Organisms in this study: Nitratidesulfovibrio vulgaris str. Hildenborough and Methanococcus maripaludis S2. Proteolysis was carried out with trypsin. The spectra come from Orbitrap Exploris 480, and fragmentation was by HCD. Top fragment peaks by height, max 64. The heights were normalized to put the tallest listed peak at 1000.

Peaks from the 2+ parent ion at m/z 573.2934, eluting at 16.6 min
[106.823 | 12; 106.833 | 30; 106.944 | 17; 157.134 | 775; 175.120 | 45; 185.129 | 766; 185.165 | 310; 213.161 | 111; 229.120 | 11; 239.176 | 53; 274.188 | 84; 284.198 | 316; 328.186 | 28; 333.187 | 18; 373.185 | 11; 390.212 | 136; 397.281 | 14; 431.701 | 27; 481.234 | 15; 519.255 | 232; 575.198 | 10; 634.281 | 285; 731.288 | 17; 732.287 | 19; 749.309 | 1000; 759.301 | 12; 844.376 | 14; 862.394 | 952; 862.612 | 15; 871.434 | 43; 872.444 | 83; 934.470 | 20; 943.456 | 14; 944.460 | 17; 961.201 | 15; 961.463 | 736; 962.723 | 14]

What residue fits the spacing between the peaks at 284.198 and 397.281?
Spacing 113.083 -> leucine or isoleucine (L/I), residue mass 113.084.

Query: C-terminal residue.
Arginine (R)

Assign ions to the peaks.
175.120: y1 +R
333.187: y3 +GT
390.212: y4 +G
519.255: y5 +E
634.281: y6 +D
749.309: y7 +D
862.394: y8 +I
431.701: y8++
961.463: y9 +V
481.234: y9++
185.129: b2 +AI
284.198: b3 +V
397.281: b4 +I
373.185: y4-NH3
732.287: y7-NH3
844.376: y8-H2O
943.456: y9-H2O
157.134: a2
185.165: internal-IV-CO
213.161: internal-IV
229.120: internal-ID
328.186: internal-VID
944.460: y9-H2O M+1

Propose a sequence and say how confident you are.
AIVIDDEGGTR [0.90]

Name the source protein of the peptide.
Aldehyde:ferredoxin oxidoreductase, tungsten-containing (aor, Q72CV4, Nitratidesulfovibrio vulgaris), residues 200 to 210.

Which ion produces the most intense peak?
What appears at m/z 749.309 is y7, namely the last 7 residues (DDEGGTR), charge 1+.